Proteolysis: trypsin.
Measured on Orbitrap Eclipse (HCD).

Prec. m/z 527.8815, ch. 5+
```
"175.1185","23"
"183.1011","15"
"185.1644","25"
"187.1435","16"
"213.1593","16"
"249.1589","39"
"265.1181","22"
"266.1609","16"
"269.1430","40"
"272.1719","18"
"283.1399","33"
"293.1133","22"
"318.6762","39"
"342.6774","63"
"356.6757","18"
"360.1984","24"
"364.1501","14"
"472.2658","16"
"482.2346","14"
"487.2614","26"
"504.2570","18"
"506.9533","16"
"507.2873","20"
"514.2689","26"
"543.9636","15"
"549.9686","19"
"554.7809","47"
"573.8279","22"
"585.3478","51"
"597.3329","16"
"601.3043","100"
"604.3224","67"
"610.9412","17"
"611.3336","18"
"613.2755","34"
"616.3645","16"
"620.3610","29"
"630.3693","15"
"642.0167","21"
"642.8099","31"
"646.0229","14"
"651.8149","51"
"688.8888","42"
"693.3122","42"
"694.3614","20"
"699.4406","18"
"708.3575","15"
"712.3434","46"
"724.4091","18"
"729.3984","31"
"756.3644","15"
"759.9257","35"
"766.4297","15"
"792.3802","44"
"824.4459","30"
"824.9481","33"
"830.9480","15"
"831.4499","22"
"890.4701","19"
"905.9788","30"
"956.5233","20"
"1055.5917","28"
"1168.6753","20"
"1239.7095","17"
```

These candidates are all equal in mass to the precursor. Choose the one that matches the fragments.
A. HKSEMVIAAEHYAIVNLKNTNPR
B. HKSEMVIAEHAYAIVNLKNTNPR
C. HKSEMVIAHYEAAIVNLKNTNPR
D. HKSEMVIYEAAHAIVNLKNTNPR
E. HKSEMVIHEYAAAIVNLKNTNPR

Option D.

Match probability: 0.99
Interpreted peaks:
m/z 175.1185: y1
m/z 272.1719: y2
m/z 487.2614: y4
m/z 601.3043: y5
m/z 729.3984: y6
m/z 956.5233: y8
m/z 1055.5917: y9
m/z 1168.6753: y10
m/z 1239.7095: y11
m/z 620.3610: y11++
m/z 688.8888: y12++
m/z 724.4091: y13++
m/z 759.9257: y14++
m/z 506.9533: y14+++
m/z 824.4459: y15++
m/z 549.9686: y15+++
m/z 905.9788: y16++
m/z 604.3224: y16+++
m/z 642.0167: y17+++
m/z 266.1609: b2
m/z 482.2346: b4
m/z 613.2755: b5
m/z 712.3434: b6
m/z 356.6757: b6++
m/z 185.1644: internal-VI-CO
m/z 213.1593: internal-VI
m/z 265.1181: internal-YE-CO
m/z 293.1133: internal-YE
m/z 364.1501: internal-YEA
m/z 507.2873: y14+++ M+1
m/z 824.9481: y15++ M+1